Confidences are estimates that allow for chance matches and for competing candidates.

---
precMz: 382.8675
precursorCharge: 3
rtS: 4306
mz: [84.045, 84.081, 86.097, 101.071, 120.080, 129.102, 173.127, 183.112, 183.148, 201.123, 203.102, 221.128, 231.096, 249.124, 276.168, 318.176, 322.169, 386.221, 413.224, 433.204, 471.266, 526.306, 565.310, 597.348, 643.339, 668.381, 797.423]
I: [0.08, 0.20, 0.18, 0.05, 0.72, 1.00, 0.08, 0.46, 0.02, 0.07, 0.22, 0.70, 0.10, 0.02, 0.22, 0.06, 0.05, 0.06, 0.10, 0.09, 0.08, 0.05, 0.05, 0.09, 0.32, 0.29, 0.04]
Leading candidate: TFTEAALHTR, probability 99%
Modifications: none | Elemental formula: C50H79N15O16 | Matched intensity: 52% | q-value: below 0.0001 | Measured neutral mass: 1145.581 Da | Order not shown by the fragments: T1-F2, T9-R10
Peak assignments: y2 +TR 276.17; y3 +H 413.22; y4 +L 526.31; y5 +A 597.35; y6 +A 668.38; y7 +E 797.42; b2 +TF 249.12; a2 221.13; int TE-28 203.10; int TE 231.10; imm(E-18) 84.05; imm(L/I) 86.10; imm(F) 120.08

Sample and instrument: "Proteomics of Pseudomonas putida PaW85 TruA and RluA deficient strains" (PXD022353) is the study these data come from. Sampled organism(s): Pseudomonas putida KT2440. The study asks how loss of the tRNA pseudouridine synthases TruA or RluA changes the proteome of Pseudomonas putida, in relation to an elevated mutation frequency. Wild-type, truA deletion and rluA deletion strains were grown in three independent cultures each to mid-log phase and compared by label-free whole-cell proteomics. Recorded for this sample: strain: PaW85 (KT2440 isogenic); material: whole cells; genotype: rluA deletion; medium: M9 glucose + casamino acids; time: mid-log phase. enzyme=trypsin. The instrument used was LTQ Orbitrap XL.